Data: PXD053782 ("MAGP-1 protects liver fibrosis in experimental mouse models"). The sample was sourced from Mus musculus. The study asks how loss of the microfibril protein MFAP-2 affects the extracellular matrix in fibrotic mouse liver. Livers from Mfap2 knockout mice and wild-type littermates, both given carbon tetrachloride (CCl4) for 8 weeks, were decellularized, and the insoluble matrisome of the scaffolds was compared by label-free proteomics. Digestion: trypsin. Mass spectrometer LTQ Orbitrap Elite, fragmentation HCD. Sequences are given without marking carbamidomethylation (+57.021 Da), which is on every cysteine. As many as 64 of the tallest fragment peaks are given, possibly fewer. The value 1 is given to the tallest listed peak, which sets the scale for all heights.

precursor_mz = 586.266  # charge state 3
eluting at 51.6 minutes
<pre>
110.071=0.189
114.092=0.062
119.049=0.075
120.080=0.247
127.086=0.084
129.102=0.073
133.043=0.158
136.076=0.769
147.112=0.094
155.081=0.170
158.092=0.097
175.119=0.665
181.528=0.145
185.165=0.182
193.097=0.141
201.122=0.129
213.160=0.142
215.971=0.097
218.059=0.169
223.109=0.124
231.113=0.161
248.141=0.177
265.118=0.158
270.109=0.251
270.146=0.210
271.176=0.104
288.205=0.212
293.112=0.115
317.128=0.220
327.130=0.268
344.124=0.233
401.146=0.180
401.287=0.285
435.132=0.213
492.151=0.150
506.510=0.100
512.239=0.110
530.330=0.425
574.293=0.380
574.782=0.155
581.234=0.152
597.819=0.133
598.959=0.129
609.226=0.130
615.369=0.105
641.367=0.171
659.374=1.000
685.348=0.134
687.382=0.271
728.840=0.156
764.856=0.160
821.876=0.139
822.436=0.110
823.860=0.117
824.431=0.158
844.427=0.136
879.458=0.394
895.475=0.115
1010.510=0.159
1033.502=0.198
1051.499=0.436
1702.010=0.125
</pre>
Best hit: EYCGVPGDGYEELIR
Confidence in the match: 99%
Bond coverage: 10 of 14 | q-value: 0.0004 | Organism: Mus musculus | Residues the ladder does not order: E1-Y2, C3-V5, G7-D8
Explained peaks:
<pre>
110.071=0.189 = none
114.092=0.062 = none
119.049=0.075 = none
120.080=0.247 = none
127.086=0.084 = internal PG-CO
129.102=0.073 = none
133.043=0.158 = immonium C(cam)
136.076=0.769 = immonium Y
147.112=0.094 = none
155.081=0.170 = internal PG
158.092=0.097 = y1-NH3
175.119=0.665 = y1
181.528=0.145 = none
185.165=0.182 = none
193.097=0.141 = none
201.122=0.129 = none
213.160=0.142 = none
215.971=0.097 = none
218.059=0.169 = internal CG
223.109=0.124 = none
231.113=0.161 = none
248.141=0.177 = none
265.118=0.158 = a2
270.109=0.251 = internal PGD
270.146=0.210 = none
271.176=0.104 = y2-NH3
288.205=0.212 = y2
293.112=0.115 = b2
317.128=0.220 = internal CGV
327.130=0.268 = internal PGDG
344.124=0.233 = none
401.146=0.180 = none
401.287=0.285 = y3
435.132=0.213 = b3-H2O
492.151=0.150 = b4-H2O
506.510=0.100 = none
512.239=0.110 = none
530.330=0.425 = y4
574.293=0.380 = none
574.782=0.155 = y10^2
581.234=0.152 = none
597.819=0.133 = none
598.959=0.129 = none
609.226=0.130 = b5
615.369=0.105 = none
641.367=0.171 = y5-H2O
659.374=1.000 = y5
685.348=0.134 = none
687.382=0.271 = none
728.840=0.156 = none
764.856=0.160 = none
821.876=0.139 = none
822.436=0.110 = y6
823.860=0.117 = none
824.431=0.158 = none
844.427=0.136 = none
879.458=0.394 = y7
895.475=0.115 = none
1010.510=0.159 = none
1033.502=0.198 = y9-H2O
1051.499=0.436 = y9
1702.010=0.125 = none
</pre>